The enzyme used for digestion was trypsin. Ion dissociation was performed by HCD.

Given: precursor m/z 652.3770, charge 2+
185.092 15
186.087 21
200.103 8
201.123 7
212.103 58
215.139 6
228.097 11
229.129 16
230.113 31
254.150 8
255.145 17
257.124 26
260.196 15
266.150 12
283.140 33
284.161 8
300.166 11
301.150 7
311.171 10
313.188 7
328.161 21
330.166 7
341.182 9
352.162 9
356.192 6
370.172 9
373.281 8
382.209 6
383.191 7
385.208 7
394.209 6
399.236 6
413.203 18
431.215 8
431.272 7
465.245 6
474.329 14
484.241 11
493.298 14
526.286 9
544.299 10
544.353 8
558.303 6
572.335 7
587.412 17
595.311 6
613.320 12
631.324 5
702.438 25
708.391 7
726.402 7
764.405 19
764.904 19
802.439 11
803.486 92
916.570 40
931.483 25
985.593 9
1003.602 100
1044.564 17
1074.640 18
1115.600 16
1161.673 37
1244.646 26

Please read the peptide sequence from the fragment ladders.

A precursor at m/z 652.3770 with charge 2+ means a neutral mass of 1302.739 Da.

Beginning at water plus a proton (19.018), read the y ions from the C-terminus:
y2 260.196: +241.178 = a gap that fits K + L/I (order open)
y3 373.281: +113.085 = L/I
y4 474.329: +101.048 = T
y5 587.412: +113.083 = L/I
y6 702.438: +115.026 = D
y7 803.486: +101.048 = T
y8 916.570: +113.084 = L/I
y9 1003.602: +87.032 = S
y10 1074.640: +71.038 = A
y11 1161.673: +87.033 = S
The last y ion falls 142.07 short of MH+, which corresponds to maybe A + A

b ladder, starting at 1.007 for a proton, read from the N-terminus:
b? 230.113: +229.106 = a gap that fits Q + T (order open)
b? 301.150: +71.037 = A
b? 1044.564: +743.414 = a stretch that the mass alone does not identify
Subtracting water and the last b ion from MH+: 241.17 = a gap that fits K + L/I (order open)

That gives [gap 142.07]SASLTDLTL[gap 241.178]; these steps do not settle the rest. Each L may be isoleucine.

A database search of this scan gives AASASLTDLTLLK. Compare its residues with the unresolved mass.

- AA: calculated 142.074, observed 142.07
- LK: calculated 241.179, observed 241.178
Total: 1302.739 Da calculated, 1302.739 Da from the precursor.

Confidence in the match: very high, 99%
Assigned peaks: internal SL = 201.123 | b(3)-H2O = 212.103 | internal LT = 215.139 | b(3) = 230.113 | y(2) = 260.196 | b(4)-H2O = 283.140 | b(4) = 301.150 | internal LTD = 330.166 | b(5)-H2O = 370.172 | y(3) = 373.281 | internal TDLT = 431.215 | y(4) = 474.329 | y(9)-H2O++ = 493.298 | y(11)-H2O++ = 572.335 | y(5) = 587.412 | y(6) = 702.438 | y(7) = 803.486 | y(8) = 916.570 | y(9)-H2O = 985.593 | y(9) = 1003.602 | b(11) = 1044.564 | y(10) = 1074.640 | y(11) = 1161.673
Probably mixed in: AGGAAVPSVEALEEEIKQR/3 at m/z 652.01, with b(3) = 186.087 | b(4) = 257.124 | b(5) = 328.161 | y(3) = 431.272 | y(4) = 544.353 | y(6) = 802.439 | y(7) = 931.483 | y(9) = 1115.600 | y(10) = 1244.646